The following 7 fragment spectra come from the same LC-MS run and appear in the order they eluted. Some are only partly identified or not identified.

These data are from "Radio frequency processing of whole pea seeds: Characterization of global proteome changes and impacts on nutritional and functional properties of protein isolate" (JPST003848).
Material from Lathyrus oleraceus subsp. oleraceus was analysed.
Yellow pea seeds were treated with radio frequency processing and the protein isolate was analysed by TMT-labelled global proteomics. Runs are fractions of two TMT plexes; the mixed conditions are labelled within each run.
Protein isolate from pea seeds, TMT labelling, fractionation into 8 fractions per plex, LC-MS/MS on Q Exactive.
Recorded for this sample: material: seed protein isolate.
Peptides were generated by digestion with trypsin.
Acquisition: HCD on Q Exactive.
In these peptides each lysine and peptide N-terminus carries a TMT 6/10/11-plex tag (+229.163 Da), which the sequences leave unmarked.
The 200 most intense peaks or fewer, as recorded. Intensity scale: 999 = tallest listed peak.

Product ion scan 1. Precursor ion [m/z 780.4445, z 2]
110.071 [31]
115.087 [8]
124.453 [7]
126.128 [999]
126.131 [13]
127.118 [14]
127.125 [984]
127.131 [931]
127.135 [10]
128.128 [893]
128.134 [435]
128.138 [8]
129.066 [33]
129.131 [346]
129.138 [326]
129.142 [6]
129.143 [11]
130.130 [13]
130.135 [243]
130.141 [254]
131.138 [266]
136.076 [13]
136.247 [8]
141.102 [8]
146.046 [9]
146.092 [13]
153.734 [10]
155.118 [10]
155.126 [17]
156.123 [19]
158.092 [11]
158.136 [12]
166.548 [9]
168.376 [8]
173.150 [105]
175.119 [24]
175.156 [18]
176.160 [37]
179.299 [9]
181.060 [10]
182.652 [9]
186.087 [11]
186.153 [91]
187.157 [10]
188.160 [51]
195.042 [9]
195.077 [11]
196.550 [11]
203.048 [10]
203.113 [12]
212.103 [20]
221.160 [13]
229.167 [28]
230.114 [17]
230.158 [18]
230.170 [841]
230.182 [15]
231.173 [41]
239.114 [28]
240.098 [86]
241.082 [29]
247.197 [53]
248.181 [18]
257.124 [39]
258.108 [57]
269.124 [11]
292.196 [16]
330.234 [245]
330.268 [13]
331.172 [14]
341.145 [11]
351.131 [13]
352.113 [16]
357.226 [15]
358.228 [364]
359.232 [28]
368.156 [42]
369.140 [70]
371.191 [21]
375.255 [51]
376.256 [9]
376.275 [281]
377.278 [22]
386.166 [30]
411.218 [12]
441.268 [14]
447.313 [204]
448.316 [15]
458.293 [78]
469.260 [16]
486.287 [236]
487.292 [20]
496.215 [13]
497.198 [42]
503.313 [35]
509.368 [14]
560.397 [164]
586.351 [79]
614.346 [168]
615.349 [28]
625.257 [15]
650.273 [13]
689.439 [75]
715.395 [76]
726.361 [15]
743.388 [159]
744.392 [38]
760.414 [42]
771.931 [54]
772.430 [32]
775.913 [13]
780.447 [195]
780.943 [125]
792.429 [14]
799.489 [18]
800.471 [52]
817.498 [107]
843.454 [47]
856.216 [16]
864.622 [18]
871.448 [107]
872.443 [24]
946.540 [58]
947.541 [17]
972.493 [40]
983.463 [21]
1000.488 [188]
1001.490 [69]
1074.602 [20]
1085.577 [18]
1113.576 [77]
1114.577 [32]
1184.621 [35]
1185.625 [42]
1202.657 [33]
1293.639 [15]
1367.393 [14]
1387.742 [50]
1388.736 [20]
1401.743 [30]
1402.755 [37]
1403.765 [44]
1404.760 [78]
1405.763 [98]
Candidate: QQQEQELAK
Confidence in the match: almost certain
Fragment matches:
126.128: tag reporter
127.125: tag reporter
127.131: tag reporter
128.128: tag reporter
230.170: whole tag
128.134: tag reporter
358.228: b1+
129.131: tag reporter
129.138: tag reporter
376.275: y1+
131.138: tag reporter
130.141: tag reporter
330.234: a1+
130.135: tag reporter
486.287: b2+
447.313: y2+
780.447: precursor++
1000.488: b6+
614.346: b3+
560.397: y3+
743.388: b4+
780.943: precursor++ isotope
871.448: b5+
817.498: y5+
240.098: internal-QE-H2O
586.351: a3+
458.293: a2+
1113.576: b7+
715.395: a4+
689.439: y4+
1001.490: b6+ isotope
946.540: y6+
258.108: internal-QE
771.931: precursor-NH3++
800.471: y5-NH3+
843.454: a5+
1185.625: y8-NH3+
368.156: internal-QQE-H2O
231.173: whole tag isotope
972.493: a6+
257.124: internal-QQ
744.392: b4+ isotope
1184.621: b8+
1202.657: y8+
772.430: precursor-NH3++ isotope
1114.577: b7+ isotope
386.166: internal-QQE
359.232: b1+ isotope
615.349: b3+ isotope
872.443: b5+ isotope
377.278: y1+ isotope
983.463: b6-NH3+
371.191: internal-QEL
487.292: b2+ isotope
1074.602: y7+
799.489: y5-H2O+
1085.577: a7+
230.114: internal-QE-CO
947.541: y6+ isotope
469.260: b2-NH3+
726.361: b4-NH3+
448.316: y2+ isotope
127.118: tag reporter
126.131: tag reporter
130.130: tag reporter
129.143: tag reporter
127.135: tag reporter
128.138: tag reporter
129.142: tag reporter

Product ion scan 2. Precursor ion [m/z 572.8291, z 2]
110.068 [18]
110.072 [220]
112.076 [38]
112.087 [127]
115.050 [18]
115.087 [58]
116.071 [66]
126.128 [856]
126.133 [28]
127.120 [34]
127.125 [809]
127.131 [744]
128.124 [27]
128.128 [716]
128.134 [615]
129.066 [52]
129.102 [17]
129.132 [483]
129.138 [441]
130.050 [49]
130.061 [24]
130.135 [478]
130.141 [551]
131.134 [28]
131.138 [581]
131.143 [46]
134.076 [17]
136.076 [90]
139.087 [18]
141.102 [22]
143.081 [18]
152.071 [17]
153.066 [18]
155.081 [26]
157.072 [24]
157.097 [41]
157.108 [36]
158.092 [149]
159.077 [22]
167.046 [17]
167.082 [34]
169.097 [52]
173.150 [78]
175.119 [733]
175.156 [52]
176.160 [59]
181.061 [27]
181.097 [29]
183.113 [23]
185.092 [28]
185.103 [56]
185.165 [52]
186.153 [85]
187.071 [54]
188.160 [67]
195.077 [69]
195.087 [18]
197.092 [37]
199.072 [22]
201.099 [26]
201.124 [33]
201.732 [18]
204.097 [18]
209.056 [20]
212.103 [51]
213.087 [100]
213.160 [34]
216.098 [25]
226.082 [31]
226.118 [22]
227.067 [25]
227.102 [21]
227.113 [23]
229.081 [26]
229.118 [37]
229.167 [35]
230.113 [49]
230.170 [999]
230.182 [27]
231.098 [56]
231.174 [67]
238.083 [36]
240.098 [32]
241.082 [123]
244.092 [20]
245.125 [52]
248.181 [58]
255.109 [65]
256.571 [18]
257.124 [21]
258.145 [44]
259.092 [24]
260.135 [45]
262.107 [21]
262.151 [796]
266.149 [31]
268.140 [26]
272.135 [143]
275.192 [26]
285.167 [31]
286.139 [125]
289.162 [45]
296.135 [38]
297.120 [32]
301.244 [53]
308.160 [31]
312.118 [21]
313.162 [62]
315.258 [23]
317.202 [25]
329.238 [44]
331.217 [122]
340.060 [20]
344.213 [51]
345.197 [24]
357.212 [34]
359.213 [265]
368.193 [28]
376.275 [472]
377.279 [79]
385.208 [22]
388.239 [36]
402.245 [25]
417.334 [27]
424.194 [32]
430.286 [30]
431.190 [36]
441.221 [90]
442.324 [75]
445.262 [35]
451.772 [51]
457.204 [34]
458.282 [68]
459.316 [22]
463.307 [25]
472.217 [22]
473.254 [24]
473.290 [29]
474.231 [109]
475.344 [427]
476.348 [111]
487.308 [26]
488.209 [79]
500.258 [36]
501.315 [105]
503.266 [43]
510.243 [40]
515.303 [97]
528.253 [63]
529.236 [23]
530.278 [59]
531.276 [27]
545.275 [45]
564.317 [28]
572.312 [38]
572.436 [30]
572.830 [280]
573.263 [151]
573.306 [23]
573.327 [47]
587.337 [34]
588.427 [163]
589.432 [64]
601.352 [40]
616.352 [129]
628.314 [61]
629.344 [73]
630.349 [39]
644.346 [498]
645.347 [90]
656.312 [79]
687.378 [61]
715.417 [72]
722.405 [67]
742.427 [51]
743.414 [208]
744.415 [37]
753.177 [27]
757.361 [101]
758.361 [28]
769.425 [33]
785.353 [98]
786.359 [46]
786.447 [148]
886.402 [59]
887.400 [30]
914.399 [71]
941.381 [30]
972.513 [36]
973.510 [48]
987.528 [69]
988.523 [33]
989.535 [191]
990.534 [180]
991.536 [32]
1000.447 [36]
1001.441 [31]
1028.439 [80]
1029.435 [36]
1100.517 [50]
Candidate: EVGEVINR
Confidence in the match: highly likely
Fragment matches:
230.170: whole tag
126.128: tag reporter
127.125: tag reporter
127.131: tag reporter
175.119: y1+
128.128: tag reporter
128.134: tag reporter
131.138: tag reporter
130.141: tag reporter
644.346: b4+
129.132: tag reporter
130.135: tag reporter
129.138: tag reporter
572.830: precursor++
359.213: b1+
743.414: b5+
158.092: y1-NH3+
786.447: y7+
272.135: y2-NH3+
616.352: a4+
112.087: R-NH3 immonium
286.139: internal-VGE
331.217: a1+
501.315: y4+
515.303: b3+
645.347: b4+ isotope
715.417: a5+
458.282: b2+
231.174: whole tag isotope
687.378: y6+
573.327: precursor++ isotope
131.143: tag reporter
289.162: y2+
744.415: b5+ isotope
157.108: y1-H2O+
127.120: tag reporter
769.425: y7-NH3+
430.286: a2+
126.133: tag reporter
131.134: tag reporter
564.317: precursor-NH3++
128.124: tag reporter
487.308: a3+
402.245: y3+
385.208: internal-VGEV

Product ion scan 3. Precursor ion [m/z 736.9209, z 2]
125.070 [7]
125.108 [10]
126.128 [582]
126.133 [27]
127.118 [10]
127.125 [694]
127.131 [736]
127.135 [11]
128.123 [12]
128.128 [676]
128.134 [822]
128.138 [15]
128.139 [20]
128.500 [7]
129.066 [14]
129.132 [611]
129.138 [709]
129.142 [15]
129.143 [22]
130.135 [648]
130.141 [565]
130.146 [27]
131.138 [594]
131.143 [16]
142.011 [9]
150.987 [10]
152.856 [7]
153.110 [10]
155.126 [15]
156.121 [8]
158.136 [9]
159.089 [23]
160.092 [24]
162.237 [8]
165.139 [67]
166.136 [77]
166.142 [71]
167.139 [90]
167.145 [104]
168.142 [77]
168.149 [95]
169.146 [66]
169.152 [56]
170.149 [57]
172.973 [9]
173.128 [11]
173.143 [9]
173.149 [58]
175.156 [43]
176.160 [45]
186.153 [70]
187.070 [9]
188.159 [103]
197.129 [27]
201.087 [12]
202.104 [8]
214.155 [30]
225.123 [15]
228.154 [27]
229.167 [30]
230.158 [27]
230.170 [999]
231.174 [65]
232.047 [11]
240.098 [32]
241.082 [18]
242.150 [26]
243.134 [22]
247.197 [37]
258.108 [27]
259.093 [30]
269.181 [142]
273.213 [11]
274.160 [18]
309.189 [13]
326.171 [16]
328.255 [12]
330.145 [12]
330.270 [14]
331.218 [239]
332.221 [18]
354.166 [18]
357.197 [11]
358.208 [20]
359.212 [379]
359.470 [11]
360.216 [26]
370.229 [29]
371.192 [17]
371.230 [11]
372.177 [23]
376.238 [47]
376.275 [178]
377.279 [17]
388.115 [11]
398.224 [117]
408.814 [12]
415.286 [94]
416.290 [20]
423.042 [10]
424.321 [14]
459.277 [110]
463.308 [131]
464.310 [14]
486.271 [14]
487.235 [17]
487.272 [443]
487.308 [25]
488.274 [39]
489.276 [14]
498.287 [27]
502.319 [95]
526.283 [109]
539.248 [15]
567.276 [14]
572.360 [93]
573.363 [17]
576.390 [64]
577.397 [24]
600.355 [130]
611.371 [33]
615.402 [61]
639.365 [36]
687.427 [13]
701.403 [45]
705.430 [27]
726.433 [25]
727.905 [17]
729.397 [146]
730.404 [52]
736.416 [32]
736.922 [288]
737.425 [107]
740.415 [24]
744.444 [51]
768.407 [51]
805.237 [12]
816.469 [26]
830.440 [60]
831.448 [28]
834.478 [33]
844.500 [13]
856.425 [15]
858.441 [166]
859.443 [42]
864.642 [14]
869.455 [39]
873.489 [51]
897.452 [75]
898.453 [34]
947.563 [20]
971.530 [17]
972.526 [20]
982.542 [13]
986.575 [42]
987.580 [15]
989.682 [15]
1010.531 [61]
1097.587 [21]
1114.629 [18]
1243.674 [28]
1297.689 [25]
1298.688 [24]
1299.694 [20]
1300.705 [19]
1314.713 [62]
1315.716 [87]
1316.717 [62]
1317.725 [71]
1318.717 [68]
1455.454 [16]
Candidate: YVFEEISK
Confidence in the match: about even
Fragment matches:
230.170: whole tag
128.134: tag reporter
127.131: tag reporter
129.138: tag reporter
127.125: tag reporter
128.128: tag reporter
130.135: tag reporter
129.132: tag reporter
131.138: tag reporter
126.128: tag reporter
130.141: tag reporter
736.922: precursor++
376.275: y1+
463.308: y2+
737.425: precursor++ isotope
897.452: b5+
231.174: whole tag isotope
576.390: y3+
1010.531: b6+
768.407: b4+
869.455: a5+
639.365: b3+
898.453: b5+ isotope
834.478: y5+
611.371: a3+
126.133: tag reporter
130.146: tag reporter
705.430: y4+
816.469: y5-H2O+
577.397: y3+ isotope
740.415: a4+
129.143: tag reporter
1097.587: b7+
128.139: tag reporter
727.905: precursor-H2O++
377.279: y1+ isotope
131.143: tag reporter
128.138: tag reporter
129.142: tag reporter
464.310: y2+ isotope
982.542: a6+
687.427: y4-H2O+
128.123: tag reporter
127.135: tag reporter
127.118: tag reporter

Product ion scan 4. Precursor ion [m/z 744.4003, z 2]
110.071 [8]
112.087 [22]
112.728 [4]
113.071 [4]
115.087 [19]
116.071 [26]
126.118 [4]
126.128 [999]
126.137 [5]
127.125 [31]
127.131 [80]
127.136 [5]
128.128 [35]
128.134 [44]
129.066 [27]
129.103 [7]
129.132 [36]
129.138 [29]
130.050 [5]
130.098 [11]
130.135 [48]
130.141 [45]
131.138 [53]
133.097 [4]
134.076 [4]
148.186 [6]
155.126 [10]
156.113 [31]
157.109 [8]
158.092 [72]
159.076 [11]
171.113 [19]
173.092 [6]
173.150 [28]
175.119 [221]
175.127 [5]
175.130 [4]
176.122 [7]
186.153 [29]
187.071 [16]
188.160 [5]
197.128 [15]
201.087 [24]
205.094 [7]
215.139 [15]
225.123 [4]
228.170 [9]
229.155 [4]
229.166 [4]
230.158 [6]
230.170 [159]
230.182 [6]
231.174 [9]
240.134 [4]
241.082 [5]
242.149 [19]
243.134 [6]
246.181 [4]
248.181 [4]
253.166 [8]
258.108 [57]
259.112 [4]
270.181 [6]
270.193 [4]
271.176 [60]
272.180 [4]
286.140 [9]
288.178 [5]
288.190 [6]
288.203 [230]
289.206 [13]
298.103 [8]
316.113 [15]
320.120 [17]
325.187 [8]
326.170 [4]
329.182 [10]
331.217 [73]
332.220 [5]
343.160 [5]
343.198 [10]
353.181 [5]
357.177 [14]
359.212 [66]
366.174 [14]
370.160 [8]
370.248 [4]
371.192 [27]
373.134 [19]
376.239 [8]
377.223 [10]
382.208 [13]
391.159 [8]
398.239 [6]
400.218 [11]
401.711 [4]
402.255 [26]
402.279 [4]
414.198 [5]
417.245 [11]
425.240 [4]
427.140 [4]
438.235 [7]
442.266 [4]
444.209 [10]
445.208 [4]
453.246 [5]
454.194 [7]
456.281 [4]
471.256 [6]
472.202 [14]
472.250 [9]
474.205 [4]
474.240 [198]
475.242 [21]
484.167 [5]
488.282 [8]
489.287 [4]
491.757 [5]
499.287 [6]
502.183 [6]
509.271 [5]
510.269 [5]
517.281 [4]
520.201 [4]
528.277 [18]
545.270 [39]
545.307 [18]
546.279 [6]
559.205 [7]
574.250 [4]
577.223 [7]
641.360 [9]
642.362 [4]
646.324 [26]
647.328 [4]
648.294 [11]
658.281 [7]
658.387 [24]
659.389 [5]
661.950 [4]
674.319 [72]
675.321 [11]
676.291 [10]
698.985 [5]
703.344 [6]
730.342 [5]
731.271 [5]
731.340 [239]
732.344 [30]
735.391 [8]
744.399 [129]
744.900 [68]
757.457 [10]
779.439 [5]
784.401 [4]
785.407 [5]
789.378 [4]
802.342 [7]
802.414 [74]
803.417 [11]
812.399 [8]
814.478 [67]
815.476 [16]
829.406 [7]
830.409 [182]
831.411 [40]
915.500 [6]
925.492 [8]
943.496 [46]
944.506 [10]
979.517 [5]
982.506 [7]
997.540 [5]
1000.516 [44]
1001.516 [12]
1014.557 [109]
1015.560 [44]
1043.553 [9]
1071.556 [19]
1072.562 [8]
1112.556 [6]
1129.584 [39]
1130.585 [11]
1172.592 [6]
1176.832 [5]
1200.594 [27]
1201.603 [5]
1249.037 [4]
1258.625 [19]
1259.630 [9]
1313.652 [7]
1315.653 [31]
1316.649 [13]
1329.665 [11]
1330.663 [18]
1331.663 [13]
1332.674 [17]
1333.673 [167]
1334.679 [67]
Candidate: EDAEGVIGAELR
Confidence in the match: almost certain
Fragment matches:
126.128: tag reporter
731.340: b5+
288.203: y2+
175.119: y1+
474.240: b2+
830.409: b6+
230.170: whole tag
744.399: precursor++
1014.557: y10+
127.131: tag reporter
802.414: a6+
331.217: a1+
158.092: y1-NH3+
674.319: b4+
744.900: precursor++ isotope
814.478: y8+
359.212: b1+
271.176: y2-NH3+
258.108: internal-AEG
131.138: tag reporter
130.135: tag reporter
943.496: b7+
130.141: tag reporter
128.134: tag reporter
1000.516: b8+
1015.560: y10+ isotope
831.411: b6+ isotope
1129.584: y11+
129.132: tag reporter
128.128: tag reporter
127.125: tag reporter
732.344: b5+ isotope
129.138: tag reporter
1200.594: b10+
129.066: internal-GA
371.192: internal-IGAE
646.324: a4+
201.087: internal-AE
658.387: y6+
112.087: R-NH3 immonium
475.242: b2+ isotope
242.149: internal-IGA
373.134: internal-DAEG
1071.556: b9+
171.113: internal-IG
545.307: y5+
528.277: y5-NH3+
187.071: internal-DA
815.476: y8+ isotope
316.113: internal-DAE
215.139: internal-EL-CO
357.177: internal-AEGV
289.206: y2+ isotope
1001.516: b8+ isotope
400.218: y3-NH3+
417.245: y3+
803.417: a6+ isotope
159.076: internal-DA-CO
675.321: b4+ isotope
1130.585: y11+ isotope
944.506: b7+ isotope
757.457: y7+
1043.553: a9+
641.360: y6-NH3+
286.140: internal-EGV
231.174: whole tag isotope
488.282: y4+
298.103: internal-DAE-H2O
157.109: y1-H2O+
735.391: precursor-H2O++
812.399: b6-H2O+
1072.562: b9+ isotope
982.506: b8-H2O+
176.122: y1+ isotope
173.092: internal-AE-CO
270.181: internal-GVI
243.134: internal-EL
1112.556: y11-NH3+
471.256: y4-NH3+
1172.592: a10+
703.344: a5+
915.500: a7+
127.136: tag reporter
1201.603: b10+ isotope
332.220: a1+ isotope
659.389: y6+ isotope
642.362: y6-NH3+ isotope
517.281: a3+
489.287: y4+ isotope
272.180: y2-NH3+ isotope
126.118: tag reporter
225.123: internal-EL-H2O
647.328: a4+ isotope
270.193: y2-H2O+
259.112: internal-AEG isotope

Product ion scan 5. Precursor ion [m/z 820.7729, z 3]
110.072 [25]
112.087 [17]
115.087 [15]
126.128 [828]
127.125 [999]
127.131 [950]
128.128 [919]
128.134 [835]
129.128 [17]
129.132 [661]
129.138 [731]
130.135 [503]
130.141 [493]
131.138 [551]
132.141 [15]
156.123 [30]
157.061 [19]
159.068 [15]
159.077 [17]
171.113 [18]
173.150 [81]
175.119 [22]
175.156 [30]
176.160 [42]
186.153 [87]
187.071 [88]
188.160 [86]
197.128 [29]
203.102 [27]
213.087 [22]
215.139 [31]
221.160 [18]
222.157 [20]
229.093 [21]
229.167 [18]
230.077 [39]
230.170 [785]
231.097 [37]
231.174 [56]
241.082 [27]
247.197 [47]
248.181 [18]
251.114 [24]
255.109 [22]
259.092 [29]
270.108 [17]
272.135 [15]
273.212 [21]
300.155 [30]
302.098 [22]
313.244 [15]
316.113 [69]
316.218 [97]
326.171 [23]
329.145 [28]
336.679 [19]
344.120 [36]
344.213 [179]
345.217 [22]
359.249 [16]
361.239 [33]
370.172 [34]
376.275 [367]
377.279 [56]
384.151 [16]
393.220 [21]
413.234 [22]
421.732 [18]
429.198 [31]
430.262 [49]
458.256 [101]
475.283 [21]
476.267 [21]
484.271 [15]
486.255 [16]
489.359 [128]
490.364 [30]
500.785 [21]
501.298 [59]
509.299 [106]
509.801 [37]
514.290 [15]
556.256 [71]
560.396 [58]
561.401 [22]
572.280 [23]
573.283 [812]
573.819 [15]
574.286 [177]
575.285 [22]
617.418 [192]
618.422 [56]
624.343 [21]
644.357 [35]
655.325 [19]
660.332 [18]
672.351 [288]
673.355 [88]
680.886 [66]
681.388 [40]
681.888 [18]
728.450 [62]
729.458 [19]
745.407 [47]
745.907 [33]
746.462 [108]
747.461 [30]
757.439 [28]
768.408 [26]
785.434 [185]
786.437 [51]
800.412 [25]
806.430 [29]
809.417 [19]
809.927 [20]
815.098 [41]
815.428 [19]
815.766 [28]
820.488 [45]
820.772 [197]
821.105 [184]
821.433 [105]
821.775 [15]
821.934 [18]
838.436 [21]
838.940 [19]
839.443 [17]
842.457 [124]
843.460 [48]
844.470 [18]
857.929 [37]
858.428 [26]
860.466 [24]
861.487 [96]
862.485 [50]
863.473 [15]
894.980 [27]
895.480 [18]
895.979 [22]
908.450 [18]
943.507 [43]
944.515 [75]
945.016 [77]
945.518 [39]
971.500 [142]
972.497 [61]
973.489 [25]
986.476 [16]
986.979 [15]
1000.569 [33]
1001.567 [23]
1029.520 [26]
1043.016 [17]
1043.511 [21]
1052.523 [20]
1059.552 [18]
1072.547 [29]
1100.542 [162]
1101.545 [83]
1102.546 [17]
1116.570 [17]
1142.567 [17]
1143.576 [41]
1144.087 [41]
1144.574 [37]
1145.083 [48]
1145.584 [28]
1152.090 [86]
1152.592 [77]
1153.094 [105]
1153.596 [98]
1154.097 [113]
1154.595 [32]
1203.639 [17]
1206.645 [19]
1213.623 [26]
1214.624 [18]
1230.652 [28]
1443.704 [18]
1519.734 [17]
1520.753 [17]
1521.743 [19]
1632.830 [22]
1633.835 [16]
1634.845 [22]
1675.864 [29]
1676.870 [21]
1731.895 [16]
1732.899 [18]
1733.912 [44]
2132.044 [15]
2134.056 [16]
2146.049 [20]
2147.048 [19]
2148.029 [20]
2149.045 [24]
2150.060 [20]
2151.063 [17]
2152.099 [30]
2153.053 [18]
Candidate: NNDVLGEEITERDEGALK
Confidence in the match: almost certain
Fragment matches:
127.125: tag reporter
127.131: tag reporter
128.128: tag reporter
128.134: tag reporter
126.128: tag reporter
573.283: b3+
230.170: whole tag
129.138: tag reporter
129.132: tag reporter
131.138: tag reporter
130.135: tag reporter
130.141: tag reporter
376.275: y1+
672.351: b4+
820.772: precursor+++
617.418: y4+
785.434: b5+
821.105: precursor+++ isotope
344.213: b1+
574.286: b3+ isotope
1100.542: b8+
971.500: b7+
489.359: y2+
842.457: b6+
746.462: y5+
509.299: y7++
821.433: precursor+++ 2nd isotope
458.256: b2+
316.218: a1+
861.487: y6+
673.355: b4+ isotope
187.071: internal-GE
1101.545: b8+ isotope
945.016: y15++ isotope
944.515: y15++
556.256: b3-NH3+
316.113: internal-GEE
680.886: y10++
728.450: y5-H2O+
972.497: b7+ isotope
560.396: y3+
231.174: whole tag isotope
377.279: y1+ isotope
618.422: y4+ isotope
786.437: b5+ isotope
862.485: y6+ isotope
430.262: a2+
843.460: b6+ isotope
745.407: y11++
943.507: a7+
815.098: precursor-NH3+++
681.388: y10++ isotope
945.518: y15++ 2nd isotope
230.077: internal-ND
231.097: internal-TE
857.929: b13++
509.801: y7++ isotope
644.357: a4+
1000.569: y7-NH3+
745.907: y11++ isotope
429.198: internal-LGEE
215.139: internal-IT
747.461: y5+ isotope
300.155: internal-LGE
490.364: y2+ isotope
1072.547: a8+
1675.864: y13+
197.128: internal-IT-H2O
259.092: internal-EE
329.145: internal-NDV
815.766: precursor-NH3+++ 2nd isotope
1230.652: y9-NH3+
757.439: a5+
894.980: y14++
203.102: internal-TE-CO
241.082: internal-EE-H2O
858.428: b13++ isotope
1213.623: b9+
768.408: b5-NH3+
800.412: b12++
1001.567: y7-NH3+ isotope
302.098: internal-DEG
213.087: internal-TE-H2O
561.401: y3+ isotope
895.979: y14++ 2nd isotope
345.217: b1+ isotope
575.285: b3+ 2nd isotope
1043.511: b17++ isotope
624.343: y9++
500.785: y7-NH3++
838.436: y13++
1676.870: y13+ isotope
815.428: precursor-NH3+++ isotope
729.458: y5-H2O+ isotope
838.940: y13++ isotope
655.325: b4-NH3+
1443.704: b11+
844.470: b6+ 2nd isotope
681.888: y10++ 2nd isotope
1214.624: b9+ isotope
895.480: y14++ isotope
171.113: internal-LG
1043.016: b17++
159.077: internal-GE-CO
1102.546: b8+ 2nd isotope
112.087: R-NH3 immonium
129.128: tag reporter
839.443: y13++ 2nd isotope
359.249: y1-NH3+
986.476: b16++
132.141: tag reporter isotope
272.135: internal-RD
821.775: precursor+++ 3rd isotope
986.979: b16++ isotope
573.819: y8++

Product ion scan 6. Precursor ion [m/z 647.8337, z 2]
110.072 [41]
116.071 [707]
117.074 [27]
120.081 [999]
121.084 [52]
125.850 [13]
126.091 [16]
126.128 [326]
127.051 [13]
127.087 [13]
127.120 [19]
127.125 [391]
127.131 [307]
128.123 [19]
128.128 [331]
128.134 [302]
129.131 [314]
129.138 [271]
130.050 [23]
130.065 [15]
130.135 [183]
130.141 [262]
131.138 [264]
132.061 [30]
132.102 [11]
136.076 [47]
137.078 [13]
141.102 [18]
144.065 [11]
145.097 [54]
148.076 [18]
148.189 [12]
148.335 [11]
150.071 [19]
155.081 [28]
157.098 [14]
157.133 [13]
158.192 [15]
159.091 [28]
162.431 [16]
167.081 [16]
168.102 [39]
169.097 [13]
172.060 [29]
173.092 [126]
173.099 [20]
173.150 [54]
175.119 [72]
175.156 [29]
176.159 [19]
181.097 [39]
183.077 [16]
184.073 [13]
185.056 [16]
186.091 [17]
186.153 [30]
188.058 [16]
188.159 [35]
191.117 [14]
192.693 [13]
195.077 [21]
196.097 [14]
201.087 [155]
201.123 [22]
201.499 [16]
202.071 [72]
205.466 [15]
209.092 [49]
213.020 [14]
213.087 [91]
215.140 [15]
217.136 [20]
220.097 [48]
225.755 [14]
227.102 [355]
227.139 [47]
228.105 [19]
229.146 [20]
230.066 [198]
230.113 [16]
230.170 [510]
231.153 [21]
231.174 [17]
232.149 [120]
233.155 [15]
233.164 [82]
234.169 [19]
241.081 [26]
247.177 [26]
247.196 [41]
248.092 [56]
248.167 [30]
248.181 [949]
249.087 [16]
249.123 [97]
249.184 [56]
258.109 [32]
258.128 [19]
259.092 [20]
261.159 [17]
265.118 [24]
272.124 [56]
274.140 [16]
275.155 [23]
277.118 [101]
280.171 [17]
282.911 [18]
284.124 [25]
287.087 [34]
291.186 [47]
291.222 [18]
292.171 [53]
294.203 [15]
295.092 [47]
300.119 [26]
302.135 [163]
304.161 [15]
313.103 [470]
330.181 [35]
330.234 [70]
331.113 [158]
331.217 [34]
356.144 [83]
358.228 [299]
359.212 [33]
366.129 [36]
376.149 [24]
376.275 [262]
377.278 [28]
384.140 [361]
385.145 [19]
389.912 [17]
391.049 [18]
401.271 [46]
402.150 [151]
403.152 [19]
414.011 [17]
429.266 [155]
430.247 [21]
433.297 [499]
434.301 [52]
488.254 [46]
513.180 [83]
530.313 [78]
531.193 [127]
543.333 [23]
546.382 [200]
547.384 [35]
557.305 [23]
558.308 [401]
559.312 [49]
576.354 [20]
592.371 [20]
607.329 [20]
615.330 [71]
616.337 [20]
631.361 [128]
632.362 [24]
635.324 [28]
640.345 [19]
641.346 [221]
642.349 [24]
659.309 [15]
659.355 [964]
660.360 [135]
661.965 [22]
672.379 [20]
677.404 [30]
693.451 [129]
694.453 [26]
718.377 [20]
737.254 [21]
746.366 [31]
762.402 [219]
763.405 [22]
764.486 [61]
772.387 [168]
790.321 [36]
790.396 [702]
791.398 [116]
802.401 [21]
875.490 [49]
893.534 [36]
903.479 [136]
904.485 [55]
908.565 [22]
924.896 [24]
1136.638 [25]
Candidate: QAETMIFEP
Confidence in the match: more likely than not
Fragment matches:
120.081: F immonium
659.355: b4+
116.071: y1+
790.396: b5+
230.170: whole tag
558.308: b3+
127.125: tag reporter
227.102: y2-H2O+
128.128: tag reporter
126.128: tag reporter
129.131: tag reporter
127.131: tag reporter
128.134: tag reporter
358.228: b1+
129.138: tag reporter
131.138: tag reporter
130.141: tag reporter
641.346: b4-H2O+
762.402: a5+
130.135: tag reporter
772.387: b5-H2O+
302.135: internal-AET
201.087: internal-AE
429.266: b2+
903.479: b6+
660.360: b4+ isotope
631.361: a4+
173.092: internal-AE-CO
791.398: b5+ isotope
277.118: internal-FE
249.123: internal-FE-CO
233.164: internal-IF-CO
530.313: a3+
330.234: a1+
904.485: b6+ isotope
121.084: F immonium isotope
559.312: b3+ isotope
875.490: a6+
401.271: a2+
117.074: y1+ isotope
284.124: internal-AET-H2O
632.362: a4+ isotope
642.349: b4-H2O+ isotope
763.405: a5+ isotope
128.123: tag reporter
127.120: tag reporter
234.169: internal-IF-CO isotope
228.105: y2-H2O+ isotope
231.174: whole tag isotope
261.159: internal-IF
183.077: internal-AE-H2O

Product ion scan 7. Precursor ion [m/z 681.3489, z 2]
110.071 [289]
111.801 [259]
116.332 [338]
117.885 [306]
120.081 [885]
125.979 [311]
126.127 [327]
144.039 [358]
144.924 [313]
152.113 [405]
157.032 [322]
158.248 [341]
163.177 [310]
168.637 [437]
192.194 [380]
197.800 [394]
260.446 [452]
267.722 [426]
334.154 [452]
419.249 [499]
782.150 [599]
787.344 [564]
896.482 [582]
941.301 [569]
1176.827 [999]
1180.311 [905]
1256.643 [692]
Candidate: none found